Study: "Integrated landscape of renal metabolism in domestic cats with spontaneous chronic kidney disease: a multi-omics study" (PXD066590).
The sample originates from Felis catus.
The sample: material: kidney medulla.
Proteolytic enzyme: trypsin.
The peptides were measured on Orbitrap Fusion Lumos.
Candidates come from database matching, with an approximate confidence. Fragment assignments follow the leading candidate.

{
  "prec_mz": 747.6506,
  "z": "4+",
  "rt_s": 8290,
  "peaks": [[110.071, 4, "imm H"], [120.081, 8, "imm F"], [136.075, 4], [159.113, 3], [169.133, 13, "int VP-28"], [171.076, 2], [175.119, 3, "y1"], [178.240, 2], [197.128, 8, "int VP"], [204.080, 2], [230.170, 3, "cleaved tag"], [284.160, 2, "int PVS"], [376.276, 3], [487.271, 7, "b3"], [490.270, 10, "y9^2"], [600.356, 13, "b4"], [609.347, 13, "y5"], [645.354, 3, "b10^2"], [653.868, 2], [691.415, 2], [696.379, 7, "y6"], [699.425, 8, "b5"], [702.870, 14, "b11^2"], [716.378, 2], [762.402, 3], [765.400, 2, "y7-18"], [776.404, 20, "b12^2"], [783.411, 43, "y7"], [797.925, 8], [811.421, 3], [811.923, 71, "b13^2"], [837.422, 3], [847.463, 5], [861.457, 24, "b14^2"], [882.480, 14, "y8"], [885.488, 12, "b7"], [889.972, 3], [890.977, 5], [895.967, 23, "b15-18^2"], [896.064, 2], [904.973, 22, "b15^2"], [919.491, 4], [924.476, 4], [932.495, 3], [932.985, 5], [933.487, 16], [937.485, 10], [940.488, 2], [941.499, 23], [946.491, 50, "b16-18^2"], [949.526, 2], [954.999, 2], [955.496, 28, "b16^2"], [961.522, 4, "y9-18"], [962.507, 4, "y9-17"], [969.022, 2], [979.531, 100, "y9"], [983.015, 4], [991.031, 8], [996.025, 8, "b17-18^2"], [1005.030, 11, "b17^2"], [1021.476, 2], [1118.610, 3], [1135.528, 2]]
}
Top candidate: (tmt)-GAEIVADTFRDFAVSTVPVSSPSHLR - 99%
Modified residues: a TMT 6/10/11-plex tag on the N-terminus; Explained intensity: 79%; Bond coverage: 17 of 25; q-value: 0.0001; Organism: Felis catus; Neutral mass: 2986.573 Da; Order not shown by the fragments: G1-E3, A6-D7, T8-R10, P22-L25